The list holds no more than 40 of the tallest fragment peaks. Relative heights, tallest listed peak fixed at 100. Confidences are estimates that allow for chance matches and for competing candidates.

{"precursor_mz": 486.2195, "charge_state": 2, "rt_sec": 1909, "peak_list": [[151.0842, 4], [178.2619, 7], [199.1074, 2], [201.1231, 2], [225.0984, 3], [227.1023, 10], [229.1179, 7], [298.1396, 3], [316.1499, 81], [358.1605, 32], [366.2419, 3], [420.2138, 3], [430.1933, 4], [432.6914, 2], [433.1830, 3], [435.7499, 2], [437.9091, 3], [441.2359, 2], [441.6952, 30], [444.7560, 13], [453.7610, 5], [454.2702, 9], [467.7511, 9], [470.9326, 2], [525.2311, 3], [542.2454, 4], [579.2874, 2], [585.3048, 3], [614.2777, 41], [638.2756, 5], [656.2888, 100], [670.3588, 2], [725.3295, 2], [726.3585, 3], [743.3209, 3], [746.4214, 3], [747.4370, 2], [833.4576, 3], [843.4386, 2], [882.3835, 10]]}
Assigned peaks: 316.1499 y(3) | 430.1933 y(4) | 614.2777 y(6) | 743.3209 y(7) | 229.1179 b(2) | 358.1605 b(3) | 542.2454 b(5) | 656.2888 b(6) | 882.3835 b(8) | 298.1396 y(3)-H2O | 638.2756 b(6)-H2O | 201.1231 a(2) | 199.1074 internal EP-CO | 227.1023 internal EP | 525.2311 internal PSNPE
Possible sequences: {"VEEPSNPEA": 0.99}
Modifications: none
Calculated monoisotopic mass: 970.4244 Da
Mass error: +0.1 ppm
From protein: Phosphatidylinositol 3,4,5-trisphosphate 3-phosphatase and dual-specificity protein phosphatase PTEN (PTEN, P60484)
Position in protein: 351-359
Taxon: Homo sapiens
Neutral mass: 970.424 Da
Order not fixed by the main ion series: V1-E2, P4-S5, P7-E8

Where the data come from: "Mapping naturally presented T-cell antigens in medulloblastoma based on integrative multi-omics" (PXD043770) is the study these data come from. The origin of the sample is Homo sapiens. Conditions of this sample: material: brain tumor tissue; clinical group: medulloblastoma; extract: HLA class I immunoprecipitation (W6/32). The analysis was done without digesting the sample with a protease. Mass spectrometer: Orbitrap Fusion Lumos. Fragmentation method: CID.